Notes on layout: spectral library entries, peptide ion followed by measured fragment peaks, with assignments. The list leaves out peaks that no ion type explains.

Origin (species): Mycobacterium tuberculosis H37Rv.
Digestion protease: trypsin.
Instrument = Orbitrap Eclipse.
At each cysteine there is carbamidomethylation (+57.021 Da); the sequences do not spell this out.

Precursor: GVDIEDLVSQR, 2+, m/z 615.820
129.102 49 a2
157.097 17 b2
175.119 15 y1
201.123 33 internal DI-CO
215.103 3 internal VD
215.139 4 internal IE-CO
229.118 7 internal DI
243.134 3 internal IE
244.130 2 a3
272.124 52 b3
286.150 2 y2-NH3
303.176 5 y2
357.214 10 a4
358.161 8 internal DIE
373.183 4 y3-NH3
385.209 6 b4
390.210 39 y3
473.187 4 internal DIED
486.257 3 a5
489.278 30 y4
514.252 3 b5
602.362 33 y5
700.365 4 y6-NH3
717.389 61 y6
742.358 2 b7
828.422 9 y7-H2O
829.411 4 y7-NH3
841.429 2 b8
846.431 100 y7
959.515 24 y8
1057.518 4 y9-NH3
1074.540 53 y9
Assignment confidence: 99%

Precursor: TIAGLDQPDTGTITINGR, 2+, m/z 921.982
175.119 4 y1
187.144 18 a2
215.139 8 b2
232.140 4 y2
242.149 5 internal IAG
244.092 4 internal DQ
286.140 3 internal GLD
325.187 8 b4-H2O
343.198 6 b4
346.184 8 y3
357.177 14 internal LDQ
438.273 7 b5-H2O
459.271 5 y4
560.315 13 y5
572.802 3 y11++
627.823 5 y12-H2O++
774.452 5 y7
831.469 10 y8
932.514 16 y9
1047.534 5 y10
1144.596 100 y11
1255.629 8 y12-NH3
1272.662 13 y12
1387.686 17 y13
Assignment confidence: 99%

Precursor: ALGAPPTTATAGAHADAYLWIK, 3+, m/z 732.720
110.071 4 immonium H
130.086 4 y1-NH3
147.113 7 y1
157.133 31 a2
159.091 8 immonium W
185.128 18 b2
242.150 55 b3
260.197 8 y2
285.192 14 a4
313.187 10 b4
446.276 9 y3
793.457 5 y6
845.434 7 y16++
893.958 22 y17++
908.492 7 y7
933.473 6 y18-H2O++
942.487 78 y18++
942.987 100 y18++ isotope
979.521 9 y8
1006.506 6 y20++
1244.633 7 y11
1315.689 4 y12
1416.723 5 y13
Assignment confidence: 99%

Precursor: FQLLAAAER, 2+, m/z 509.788
120.080 74 immonium F
158.091 3 y1-NH3
175.118 18 y1
248.137 3 a2
259.107 17 b2-NH3
276.133 54 b2
375.197 3 y3
389.218 10 b3
427.246 6 y8-H2O++
429.211 3 y4-NH3
446.236 15 y4
517.272 42 y5
630.357 58 y6
743.442 100 y7
854.473 14 y8-NH3
871.493 6 y8
Assignment confidence: 99%

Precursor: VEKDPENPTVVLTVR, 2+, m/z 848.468
175.119 6 y1
185.093 3 internal DP-CO
197.129 2 internal LT-H2O
199.106 3 internal PT
201.123 5 a2
213.086 4 internal DP
215.140 3 internal LT
227.102 4 internal PE
229.119 5 b2
240.134 5 internal EK-H2O
244.129 8 internal KD
258.146 2 internal EK
341.145 5 internal PEN
342.131 3 internal DPE
357.214 6 b3
373.171 4 internal EKD
454.230 8 b4-H2O
470.224 4 internal EKDP
472.241 47 b4
488.318 5 y4
587.388 8 y5
612.850 12 y11++
686.453 3 y6
734.413 28 y13++
787.509 3 y7
790.425 3 y14-NH3++
795.350 2 b7-NH3
812.378 6 b7
884.557 50 y8
998.601 17 y9
1127.641 6 y10
1224.695 100 y11
1339.721 19 y12
1467.834 3 y13
Assignment confidence: 99%